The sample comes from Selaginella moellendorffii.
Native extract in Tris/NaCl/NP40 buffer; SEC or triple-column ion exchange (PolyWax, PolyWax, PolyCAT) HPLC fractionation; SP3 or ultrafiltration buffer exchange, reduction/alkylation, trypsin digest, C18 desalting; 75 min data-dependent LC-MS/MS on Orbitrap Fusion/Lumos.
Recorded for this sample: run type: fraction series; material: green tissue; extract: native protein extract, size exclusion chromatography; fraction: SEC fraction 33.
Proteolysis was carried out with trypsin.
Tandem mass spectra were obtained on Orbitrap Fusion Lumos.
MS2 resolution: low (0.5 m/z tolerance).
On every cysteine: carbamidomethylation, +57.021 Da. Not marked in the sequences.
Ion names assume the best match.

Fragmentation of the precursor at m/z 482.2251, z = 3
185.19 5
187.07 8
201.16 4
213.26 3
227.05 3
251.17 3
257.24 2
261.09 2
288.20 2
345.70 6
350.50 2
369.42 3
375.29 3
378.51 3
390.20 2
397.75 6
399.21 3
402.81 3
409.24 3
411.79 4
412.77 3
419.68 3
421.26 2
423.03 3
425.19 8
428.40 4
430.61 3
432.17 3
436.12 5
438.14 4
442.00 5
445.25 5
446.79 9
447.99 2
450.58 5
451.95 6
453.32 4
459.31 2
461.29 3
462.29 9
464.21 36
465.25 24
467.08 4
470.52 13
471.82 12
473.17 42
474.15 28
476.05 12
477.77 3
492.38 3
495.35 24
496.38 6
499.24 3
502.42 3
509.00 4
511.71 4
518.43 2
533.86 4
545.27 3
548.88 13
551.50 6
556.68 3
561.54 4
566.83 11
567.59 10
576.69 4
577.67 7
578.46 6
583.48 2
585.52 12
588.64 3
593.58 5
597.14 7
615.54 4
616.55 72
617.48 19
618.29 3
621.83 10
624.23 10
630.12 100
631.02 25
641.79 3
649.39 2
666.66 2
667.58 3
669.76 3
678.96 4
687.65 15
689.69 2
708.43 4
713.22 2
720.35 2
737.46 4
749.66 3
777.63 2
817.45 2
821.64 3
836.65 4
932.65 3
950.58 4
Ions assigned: b2 187.07; y2 261.09; b8 2+ 476.05; y4 495.35; y4 M+1 496.38; y5 624.23; y10 2+ 630.12; y11 2+ 687.65; b6 708.43; y6 737.46; b8 950.58
Match: ADYDKDLEAYNK (prob. 0.99)
Modifications: none; Chemical formula: C63H93N15O24; Mass error: +1.2 ppm; Backbone bonds with an ion: 6 of 11; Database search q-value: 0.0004; Neutral mass: 1443.653 Da; Order taken from the database: Y3-D6, A9-Y10, N11-K12